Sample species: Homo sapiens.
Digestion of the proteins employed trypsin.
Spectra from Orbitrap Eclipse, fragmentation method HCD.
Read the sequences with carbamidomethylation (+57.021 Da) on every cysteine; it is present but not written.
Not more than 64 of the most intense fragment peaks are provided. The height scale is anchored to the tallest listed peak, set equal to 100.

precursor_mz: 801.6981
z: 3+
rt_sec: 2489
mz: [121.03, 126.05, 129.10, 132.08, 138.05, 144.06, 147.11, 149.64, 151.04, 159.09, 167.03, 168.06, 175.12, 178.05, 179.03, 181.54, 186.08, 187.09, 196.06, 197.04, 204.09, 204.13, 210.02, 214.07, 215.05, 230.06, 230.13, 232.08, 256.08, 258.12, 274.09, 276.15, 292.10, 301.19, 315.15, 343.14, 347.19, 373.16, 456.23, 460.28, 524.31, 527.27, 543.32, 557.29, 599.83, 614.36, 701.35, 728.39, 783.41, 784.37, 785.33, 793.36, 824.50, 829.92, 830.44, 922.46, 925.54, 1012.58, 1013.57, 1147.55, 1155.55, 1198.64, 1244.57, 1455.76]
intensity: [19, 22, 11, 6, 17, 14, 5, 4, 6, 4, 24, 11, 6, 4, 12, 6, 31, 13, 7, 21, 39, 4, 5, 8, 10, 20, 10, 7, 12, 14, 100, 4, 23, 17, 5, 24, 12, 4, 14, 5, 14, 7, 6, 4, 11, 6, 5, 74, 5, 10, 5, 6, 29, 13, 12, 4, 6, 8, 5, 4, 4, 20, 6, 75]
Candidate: AWGESTPLANKPGK plus O-linked sugar of composition HexNAc1Hex1NeuAc2 (+947.323 Da), site not determined
Probability correct: 90%
Lower-ranked matches: none
Observed mass: 2402.072 Da
Assigned peaks: [(147.11, "y1+"), (204.13, "y2+"), (301.19, "y3+"), (543.32, "y5+"), (614.36, "y6+"), (824.50, "y8+"), (925.54, "y9+"), (1012.58, "y10+"), (1198.64, "y12+"), (599.83, "y12++"), (258.12, "b2+"), (315.15, "b3+"), (129.10, "y1-H2O+"), (230.13, "a2+"), (138.05, "HexNAc fragment"), (144.06, "HexNAc fragment"), (168.06, "HexNAc-2H2O"), (186.08, "HexNAc-H2O"), (204.09, "HexNAc"), (274.09, "NeuAc-H2O"), (292.10, "NeuAc"), (728.39, "Y0++"), (829.92, "Y1++"), (1455.76, "Y0+"), (159.09, "immonium W")]